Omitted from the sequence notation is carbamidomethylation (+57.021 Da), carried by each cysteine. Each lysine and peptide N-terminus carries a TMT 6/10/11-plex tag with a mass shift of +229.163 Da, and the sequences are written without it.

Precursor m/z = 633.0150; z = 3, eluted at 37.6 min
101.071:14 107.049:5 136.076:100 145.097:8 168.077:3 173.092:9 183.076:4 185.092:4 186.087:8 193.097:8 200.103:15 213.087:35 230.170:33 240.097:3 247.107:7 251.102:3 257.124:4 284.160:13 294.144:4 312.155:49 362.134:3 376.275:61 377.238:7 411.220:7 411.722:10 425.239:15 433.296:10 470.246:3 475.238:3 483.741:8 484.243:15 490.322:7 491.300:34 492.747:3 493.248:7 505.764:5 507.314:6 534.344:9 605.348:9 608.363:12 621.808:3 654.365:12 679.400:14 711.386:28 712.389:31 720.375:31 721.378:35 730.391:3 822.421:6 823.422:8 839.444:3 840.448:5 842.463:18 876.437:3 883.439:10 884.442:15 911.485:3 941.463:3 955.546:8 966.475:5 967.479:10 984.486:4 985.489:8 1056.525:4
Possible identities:
1. YVEDGTLDAGLTGK, uncertain, 60%
Fragment assignments:
136.076,imm. Y
230.170,tag ion
376.275,y1
433.296,y2
534.344,y3
876.437,b6-18
Likely interfering peptide: FIDDYTAQGYDK, 3+, precursor 631.99. Ions: b2 490.322, y2 491.300, b3 605.348, y3 654.365, y4 711.386, b4 720.375, y5 839.444, b5 883.439, b6 984.486

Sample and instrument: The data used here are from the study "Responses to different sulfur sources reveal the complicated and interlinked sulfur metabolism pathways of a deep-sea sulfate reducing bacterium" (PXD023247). Material from Oceanidesulfovibrio marinus was analysed. Recorded for this sample: run type: fraction series; strain: CS1; material: cells. Digestion protease: trypsin. Fragment spectra were generated by HCD and measured on Q Exactive Plus.